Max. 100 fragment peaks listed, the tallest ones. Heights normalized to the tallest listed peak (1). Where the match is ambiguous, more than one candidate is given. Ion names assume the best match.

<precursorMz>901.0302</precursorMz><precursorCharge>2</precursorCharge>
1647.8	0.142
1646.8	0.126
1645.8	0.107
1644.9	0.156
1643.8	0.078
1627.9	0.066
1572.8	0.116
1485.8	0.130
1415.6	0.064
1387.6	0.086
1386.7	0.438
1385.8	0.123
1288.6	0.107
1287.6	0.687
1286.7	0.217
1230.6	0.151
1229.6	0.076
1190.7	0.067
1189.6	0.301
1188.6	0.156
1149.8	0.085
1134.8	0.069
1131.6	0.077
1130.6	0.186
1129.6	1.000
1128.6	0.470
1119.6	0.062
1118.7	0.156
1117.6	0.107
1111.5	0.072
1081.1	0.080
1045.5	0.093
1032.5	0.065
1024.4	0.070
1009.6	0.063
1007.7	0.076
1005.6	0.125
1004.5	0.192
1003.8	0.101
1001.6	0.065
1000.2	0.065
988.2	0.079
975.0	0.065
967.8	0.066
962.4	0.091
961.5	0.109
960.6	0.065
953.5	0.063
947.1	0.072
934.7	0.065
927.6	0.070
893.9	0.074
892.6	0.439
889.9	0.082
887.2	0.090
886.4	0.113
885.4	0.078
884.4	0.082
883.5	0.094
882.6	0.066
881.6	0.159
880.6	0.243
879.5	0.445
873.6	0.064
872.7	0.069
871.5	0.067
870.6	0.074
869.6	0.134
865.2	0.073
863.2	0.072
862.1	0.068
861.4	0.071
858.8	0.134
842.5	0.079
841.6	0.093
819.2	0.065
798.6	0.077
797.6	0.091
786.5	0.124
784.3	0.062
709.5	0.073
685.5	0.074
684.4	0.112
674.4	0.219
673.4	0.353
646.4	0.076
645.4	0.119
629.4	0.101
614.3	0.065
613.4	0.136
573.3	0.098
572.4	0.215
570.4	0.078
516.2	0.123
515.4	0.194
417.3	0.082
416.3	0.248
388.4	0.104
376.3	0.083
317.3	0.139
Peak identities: 613.4 = y5, 684.4 = y6, 797.6 = y7, 960.6 = y8, 1128.6 = y10, 1229.6 = y11, 1286.7 = y12, 1385.8 = y13, 317.3 = b1, 416.3 = b2, 515.4 = b3, 572.4 = b4, 673.4 = b5, 841.6 = b7, 1004.5 = b8, 1117.6 = b9, 1188.6 = b10, 1111.5 = y10-NH3, 388.4 = a2, 645.4 = a5, 417.3 = b2 iso1, 573.3 = b4 iso1, 614.3 = y5 iso1, 1005.6 = b8 iso1
Possible sequences:
#1 (+229.16)-SVVGTPAYLAPEVLR, probability 0.99
Modifications: a TMT 6/10/11-plex tag on the N-terminus
Molecular formula: C80[13C]4H138N19[15N]O23
Bonds covered: 9 of 14
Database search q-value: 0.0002
Precursor neutral mass: 1800.046 Da
Order not fixed by the main ion series: P6-A7, P11-R15

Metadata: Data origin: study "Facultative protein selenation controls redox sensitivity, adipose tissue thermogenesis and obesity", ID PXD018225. Sample origin: Mus musculus. Digestion enzyme: trypsin. The measurements used LTQ Orbitrap Velos as the mass spectrometer and CID for fragmentation. Fragment m/z values are accurate only to about 0.5.